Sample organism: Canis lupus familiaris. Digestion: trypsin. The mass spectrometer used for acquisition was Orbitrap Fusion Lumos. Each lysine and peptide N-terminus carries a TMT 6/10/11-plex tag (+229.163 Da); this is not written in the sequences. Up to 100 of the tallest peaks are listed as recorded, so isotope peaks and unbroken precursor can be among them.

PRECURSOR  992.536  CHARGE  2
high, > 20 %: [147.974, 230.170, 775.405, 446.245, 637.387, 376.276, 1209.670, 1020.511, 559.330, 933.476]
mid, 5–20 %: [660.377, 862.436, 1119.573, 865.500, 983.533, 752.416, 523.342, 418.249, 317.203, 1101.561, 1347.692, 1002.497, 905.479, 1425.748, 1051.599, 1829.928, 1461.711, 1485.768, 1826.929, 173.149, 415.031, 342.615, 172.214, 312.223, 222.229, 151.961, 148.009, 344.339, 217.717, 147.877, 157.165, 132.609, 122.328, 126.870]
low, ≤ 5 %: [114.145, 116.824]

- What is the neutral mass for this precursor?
  Evaluating 2 × (m/z − 1.00728) gives 1983.057 Da.

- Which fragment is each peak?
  [(376.276, "y1 +K"), (523.342, "y2 +F"), (637.387, "y3 +N"), (752.416, "y4 +D"), (865.500, "y5 +L"), (1051.599, "y7 +SV"), (1209.670, "y9 +SA"), (1425.748, "y11 +TD"), (317.203, "b1 +S"), (446.245, "b2 +E"), (559.330, "b3 +L"), (660.377, "b4 +T"), (775.405, "b5 +D"), (862.436, "b6 +S"), (933.476, "b7 +A"), (1020.511, "b8 +S"), (1119.573, "b9 +V"), (1347.692, "b11 +LD"), (1002.497, "b8-H2O"), (1101.561, "b9-H2O"), (418.249, "a2"), (905.479, "a7"), (983.533, "prec-H2O^2+"), (230.170, "whole tag")]

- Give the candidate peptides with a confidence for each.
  {"SELTDSASVLDNFK": "secure"}